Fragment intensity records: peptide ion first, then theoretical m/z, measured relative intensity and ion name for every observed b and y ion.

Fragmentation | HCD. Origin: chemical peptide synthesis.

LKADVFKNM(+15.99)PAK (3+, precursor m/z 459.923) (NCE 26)
(147.113 54) (y1)
(218.150 12) (y2)
(242.186 22) (b2)
(315.203 95) (y3)
(352.692 14) (y6 2+)
(426.226 43) (y7 2+)
(428.250 30) (b4)
(458.766 12) (b8 2+)
(462.238 71) (y4)
(475.760 30) (y8 2+)
(527.319 42) (b5)
(568.792 78) (y10 2+)
(576.281 55) (y5)
(632.840 100) (y11 2+)
(674.387 15) (b6)
(704.376 79) (y6)
(851.444 26) (y7)

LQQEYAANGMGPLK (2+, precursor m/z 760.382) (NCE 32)
(147.113 13) (y1)
(242.150 98) (b2)
(357.250 29) (y3)
(370.208 22) (b3)
(414.271 70) (y4)
(499.251 14) (b4)
(511.260 2) (y10 2+)
(545.312 16) (y5)
(602.333 47) (y6)
(662.314 2) (b5)
(716.376 50) (y7)
(787.413 80) (y8)
(858.450 90) (y9)
(1021.514 100) (y10)
(1150.556 61) (y11)
(1278.615 76) (y12)
(1373.652 2) (b13)

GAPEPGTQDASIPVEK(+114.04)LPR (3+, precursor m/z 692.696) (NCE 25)
(129.066 2) (b2)
(226.119 5) (b3)
(272.172 7) (y2)
(355.161 9) (b4)
(378.722 1) (y5 2+)
(385.256 4) (y3)
(476.782 93) (y7 2+)
(533.324 4) (y8 2+)
(610.283 4) (b7)
(627.394 6) (y4)
(756.436 15) (y5)
(855.505 9) (y6)
(861.463 73) (y15 2+)
(924.406 2) (b10)
(925.984 2) (y16 2+)
(952.557 100) (y7)
(974.510 9) (y17 2+)
(1011.438 10) (b11)
(1065.641 3) (y8)
(1124.522 9) (b12)
(1152.674 3) (y9)
(1223.711 2) (y10)
(1338.738 1) (y11)

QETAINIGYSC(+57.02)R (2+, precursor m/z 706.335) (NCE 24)
(175.119 2) (y1)
(258.108 24) (b2)
(335.150 4) (y2)
(359.156 9) (b3)
(422.182 18) (y3)
(430.193 13) (b4)
(491.742 2) (y8 2+)
(527.261 5) (y9 2+)
(543.277 10) (b5)
(577.785 3) (y10 2+)
(585.245 12) (y4)
(642.266 100) (y5)
(657.320 6) (b6)
(755.350 30) (y6)
(770.404 6) (b7)
(827.426 2) (b8)
(869.393 92) (y7)
(982.477 29) (y8)
(990.489 2) (b9)
(1053.515 16) (y9)
(1154.562 35) (y10)
(1283.605 2) (y11)

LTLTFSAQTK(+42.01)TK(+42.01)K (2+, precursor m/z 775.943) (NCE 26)
(147.113 7) (y1)
(215.139 29) (b2)
(317.218 8) (y2)
(328.223 4) (b3)
(418.266 17) (y3)
(429.271 19) (b4)
(561.811 10) (y9 2+)
(576.339 6) (b5)
(588.372 11) (y4)
(612.335 13) (y10 2+)
(663.371 3) (b6)
(668.877 18) (y11 2+)
(689.419 27) (y5)
(719.401 5) (y12 2+)
(734.408 3) (b7)
(817.478 33) (y6)
(862.467 3) (b8)
(888.515 48) (y7)
(975.547 100) (y8)
(1122.615 77) (y9)
(1223.663 55) (y10)
(1336.747 17) (y11)
(1437.795 1) (y12)

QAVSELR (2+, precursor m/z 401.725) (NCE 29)
(175.119 26) (y1)
(200.103 6) (b2)
(288.203 40) (y2)
(299.171 3) (b3)
(302.177 3) (y5 2+)
(417.246 21) (y3)
(504.278 100) (y4)
(603.346 57) (y5)
(628.330 4) (b6)
(674.383 15) (y6)

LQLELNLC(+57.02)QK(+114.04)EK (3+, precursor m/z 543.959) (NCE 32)
(147.113 13) (y1)
(242.150 80) (b2)
(276.155 14) (y2)
(355.234 17) (b3)
(403.695 14) (y5 2+)
(460.237 12) (y6 2+)
(484.277 26) (b4)
(517.258 8) (y7 2+)
(518.293 44) (y3)
(573.800 18) (y8 2+)
(597.361 14) (b5)
(638.322 9) (y9 2+)
(646.352 51) (y4)
(694.864 16) (y10 2+)
(711.404 25) (b6)
(742.382 3) (b11 2+)
(758.893 3) (y11 2+)
(806.383 100) (y5)
(824.488 8) (b7)
(919.467 36) (y6)
(1033.510 31) (y7)
(1146.594 17) (y8)
(1275.636 7) (y9)